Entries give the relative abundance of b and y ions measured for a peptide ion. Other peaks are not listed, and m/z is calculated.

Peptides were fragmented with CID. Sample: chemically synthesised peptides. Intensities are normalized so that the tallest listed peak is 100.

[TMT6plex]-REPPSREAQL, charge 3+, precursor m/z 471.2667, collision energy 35
193.639 [31] = b1^2
258.161 [100] = b2^2
306.687 [3] = b3^2
352.190 [9] = y6^2
355.213 [6] = b4^2
386.271 [7] = b1
398.729 [3] = b5^2
400.717 [1] = y7^2
449.243 [25] = y8^2
460.240 [2] = y4
476.780 [2] = b6^2
515.314 [7] = b2
541.301 [4] = b7^2
576.820 [20] = b8^2
616.341 [2] = y5
640.849 [27] = b9^2
703.373 [3] = y6
800.426 [4] = y7
897.479 [55] = y8

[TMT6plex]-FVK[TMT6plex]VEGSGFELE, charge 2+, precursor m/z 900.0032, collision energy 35
377.239 [4] = b1
476.307 [3] = b2
559.852 [5] = b6^2
603.368 [8] = b7^2
631.879 [10] = b8^2
662.353 [2] = y10^2
681.309 [2] = y6
705.413 [35] = b9^2
711.888 [3] = y11^2
738.330 [5] = y7
769.935 [100] = b10^2
826.477 [73] = b11^2
833.565 [7] = b3
867.373 [100] = y8
932.633 [5] = b4
966.441 [2] = y9
1061.676 [12] = b5
1118.697 [3] = b6
1205.729 [4] = b7
1262.751 [2] = b8
1323.699 [4] = y10
1409.819 [2] = b9
1422.768 [4] = y11
1538.862 [3] = b10

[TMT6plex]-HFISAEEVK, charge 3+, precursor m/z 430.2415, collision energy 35
147.113 [1] = y1
246.181 [13] = y2
257.652 [22] = b2^2
314.194 [12] = b3^2
331.671 [3] = y6^2
357.710 [6] = b4^2
367.229 [15] = b1
375.224 [1] = y3
388.213 [3] = y7^2
393.229 [2] = b5^2
457.750 [16] = b6^2
461.748 [2] = y8^2
504.266 [5] = y4
514.298 [100] = b2
522.272 [35] = b7^2
571.806 [3] = b8^2
575.304 [6] = y5
627.382 [5] = b3
662.336 [50] = y6
775.420 [7] = y7

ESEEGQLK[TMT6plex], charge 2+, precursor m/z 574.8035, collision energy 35
217.082 [2] = b2
346.124 [2] = b3
376.276 [100] = y1
402.245 [7] = y5^2
466.766 [10] = y6^2
475.167 [10] = b4
489.360 [58] = y2
510.282 [6] = y7^2
532.189 [5] = b5
617.418 [6] = y3
660.247 [9] = b6
674.440 [22] = y4
773.331 [20] = b7
803.482 [10] = y5
1019.557 [2] = y7

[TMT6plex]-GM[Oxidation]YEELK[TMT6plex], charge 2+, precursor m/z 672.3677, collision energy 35
287.192 [14] = b1
376.276 [73] = y1
434.227 [16] = b2
489.360 [98] = y2
529.276 [2] = y6^2
597.290 [94] = b3
618.402 [100] = y3
726.333 [37] = b4
747.445 [34] = y4
855.376 [49] = b5
910.508 [52] = y5
968.460 [38] = b6
1057.544 [7] = y6

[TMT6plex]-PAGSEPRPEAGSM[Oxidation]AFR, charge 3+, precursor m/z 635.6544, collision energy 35
462.759 [3] = b7^2
542.314 [3] = b4
575.806 [3] = b9^2
617.803 [100] = y11^2
671.356 [51] = b5
755.350 [1] = y7
756.869 [1] = b13^2
792.388 [3] = b14^2
865.922 [3] = b15^2
981.446 [3] = y9

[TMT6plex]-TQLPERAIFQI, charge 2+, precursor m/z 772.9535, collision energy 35
260.160 [1] = y2
331.218 [10] = b1
407.229 [3] = y3
459.276 [29] = b2
477.782 [14] = b6^2
487.277 [1] = y8^2
513.301 [12] = b7^2
569.843 [9] = b8^2
572.361 [42] = b3
607.848 [14] = y10^2
643.377 [40] = b9^2
669.413 [6] = b4
707.406 [100] = b10^2
747.451 [20] = y6
798.456 [17] = b5
876.494 [2] = y7
954.557 [3] = b6
973.547 [56] = y8
1025.594 [2] = b7
1086.631 [17] = y9
1138.678 [14] = b8
1214.689 [13] = y10
1285.747 [9] = b9